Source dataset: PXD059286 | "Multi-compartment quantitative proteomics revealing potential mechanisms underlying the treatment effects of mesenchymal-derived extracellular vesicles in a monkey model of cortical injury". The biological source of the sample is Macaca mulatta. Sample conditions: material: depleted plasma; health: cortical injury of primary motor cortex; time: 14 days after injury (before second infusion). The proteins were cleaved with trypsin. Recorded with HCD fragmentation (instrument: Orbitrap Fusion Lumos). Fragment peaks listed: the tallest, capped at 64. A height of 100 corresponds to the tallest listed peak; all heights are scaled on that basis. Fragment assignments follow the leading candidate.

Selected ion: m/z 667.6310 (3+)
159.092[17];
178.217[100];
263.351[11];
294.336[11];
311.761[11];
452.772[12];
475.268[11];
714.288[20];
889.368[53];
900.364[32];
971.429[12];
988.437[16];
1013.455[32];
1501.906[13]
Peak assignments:
mz,ion
889.368,y7
988.437,y8
714.288,b6
900.364,b7
1013.455,b8
159.092,immonium W
Call: C(pyrocam)GEDLRWLVGEMHC(cam)QK
Probability: 35%
Alternative assignments: n/a
Precursor neutral mass: 1999.871 Da